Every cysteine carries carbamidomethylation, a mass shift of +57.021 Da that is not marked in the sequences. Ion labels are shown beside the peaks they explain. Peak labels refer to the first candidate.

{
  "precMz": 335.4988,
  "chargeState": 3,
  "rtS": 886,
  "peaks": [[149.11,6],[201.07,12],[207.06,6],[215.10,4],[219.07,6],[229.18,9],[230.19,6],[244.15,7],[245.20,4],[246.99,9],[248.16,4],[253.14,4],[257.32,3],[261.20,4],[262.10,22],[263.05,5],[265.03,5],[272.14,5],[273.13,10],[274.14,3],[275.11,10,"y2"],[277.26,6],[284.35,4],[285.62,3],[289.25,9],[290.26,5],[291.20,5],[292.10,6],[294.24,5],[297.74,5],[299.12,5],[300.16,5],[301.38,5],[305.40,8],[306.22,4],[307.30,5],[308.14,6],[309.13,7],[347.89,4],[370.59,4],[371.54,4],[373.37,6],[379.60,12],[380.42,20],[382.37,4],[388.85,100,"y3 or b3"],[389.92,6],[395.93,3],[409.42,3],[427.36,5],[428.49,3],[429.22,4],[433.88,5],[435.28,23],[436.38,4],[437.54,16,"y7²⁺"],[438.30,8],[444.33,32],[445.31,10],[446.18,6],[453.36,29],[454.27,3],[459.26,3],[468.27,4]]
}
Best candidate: MQEINNQK [0.30]
Precursor neutral mass: 1003.475 Da

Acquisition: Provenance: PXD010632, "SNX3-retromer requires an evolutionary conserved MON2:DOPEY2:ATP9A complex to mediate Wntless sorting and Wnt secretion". This sample is of Homo sapiens origin. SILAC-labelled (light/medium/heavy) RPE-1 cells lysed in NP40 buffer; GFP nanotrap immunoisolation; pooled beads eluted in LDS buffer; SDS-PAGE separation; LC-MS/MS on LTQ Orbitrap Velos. The sample: strain: RPE-1; material: cell lysate; extract: GFP nanotrap immunoprecipitation; silac channels: GFP (light), GFP-SNX3 (medium), GFP-SNX12 (heavy). The proteins were cleaved with trypsin. Instrument: LTQ Orbitrap Velos, CID. The fragment scans are low resolution (about ±0.5 m/z).